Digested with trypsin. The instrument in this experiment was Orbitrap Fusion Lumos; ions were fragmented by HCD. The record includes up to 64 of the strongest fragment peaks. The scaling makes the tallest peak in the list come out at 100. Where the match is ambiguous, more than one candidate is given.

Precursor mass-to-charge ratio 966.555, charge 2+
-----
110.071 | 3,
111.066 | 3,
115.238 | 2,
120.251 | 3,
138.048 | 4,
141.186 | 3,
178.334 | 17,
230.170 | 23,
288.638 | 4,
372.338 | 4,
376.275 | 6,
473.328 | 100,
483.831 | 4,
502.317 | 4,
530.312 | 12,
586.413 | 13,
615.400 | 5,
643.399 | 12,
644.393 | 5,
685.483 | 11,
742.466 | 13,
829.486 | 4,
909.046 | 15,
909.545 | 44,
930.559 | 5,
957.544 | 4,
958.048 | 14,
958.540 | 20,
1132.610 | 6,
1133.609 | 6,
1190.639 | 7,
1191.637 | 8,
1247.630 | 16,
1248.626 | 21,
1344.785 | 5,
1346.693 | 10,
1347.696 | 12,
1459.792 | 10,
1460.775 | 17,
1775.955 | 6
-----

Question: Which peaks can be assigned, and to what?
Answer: 376.28 y1, 473.33 y2, 586.41 y3, 685.48 y4, 1190.64 y9, 909.05 y13 2+, 530.31 b3, 643.40 b4, 742.47 b5, 829.49 b6, 958.54 b7, 1132.61 b9, 1247.63 b10, 1346.69 b11, 1459.79 b12, 502.32 a3, 615.40 a4, 957.54 parent-H2O 2+, 958.05 parent-NH3 2+, 230.17 whole tag, 1133.61 b9 isotope, 1191.64 y9 isotope, 1248.63 b10 isotope, 1347.70 b11 isotope

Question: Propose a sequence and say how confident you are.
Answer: DGK[+229.1629]LVSESSDVLPK[+229.1629]
ID confidence: secure

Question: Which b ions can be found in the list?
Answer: b3, b4, b5, b6, b7, b9, b10, b11 and b12.

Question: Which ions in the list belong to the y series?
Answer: y1, y2, y3, y4, y9 and y13.

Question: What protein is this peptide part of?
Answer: Keratin, type II cytoskeletal 8 (KRT8, P05787), residues 470 to 483.